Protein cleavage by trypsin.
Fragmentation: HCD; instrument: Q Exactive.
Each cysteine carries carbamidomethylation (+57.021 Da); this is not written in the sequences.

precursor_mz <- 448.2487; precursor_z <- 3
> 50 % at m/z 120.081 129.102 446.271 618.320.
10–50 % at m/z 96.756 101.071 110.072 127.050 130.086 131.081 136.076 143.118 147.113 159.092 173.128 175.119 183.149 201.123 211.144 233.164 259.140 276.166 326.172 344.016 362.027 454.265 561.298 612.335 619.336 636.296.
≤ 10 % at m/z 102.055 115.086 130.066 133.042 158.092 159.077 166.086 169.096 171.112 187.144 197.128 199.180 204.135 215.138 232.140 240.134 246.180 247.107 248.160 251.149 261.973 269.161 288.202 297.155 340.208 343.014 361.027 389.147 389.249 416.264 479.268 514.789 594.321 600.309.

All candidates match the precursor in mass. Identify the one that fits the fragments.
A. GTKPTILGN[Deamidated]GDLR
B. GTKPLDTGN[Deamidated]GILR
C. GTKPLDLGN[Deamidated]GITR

Result: C, GTKPLDLGN[Deamidated]GITR. Number of matched b and y ions: 3 for A, 4 for B and 8 for C.

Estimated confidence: 99%
Annotated peaks: 131.081: a2 | 158.092: y1-17 | 159.077: b2 | 175.119: y1 | 259.140: y2-17 | 269.161: b3-18 | 276.166: y2 | 326.172: internal PLD | 389.249: y3 | 446.271: y4 | 454.265: internal KPLD | 561.298: y5 | 594.321: b6-18 | 600.309: y6-18 | 612.335: b6 | 618.320: y6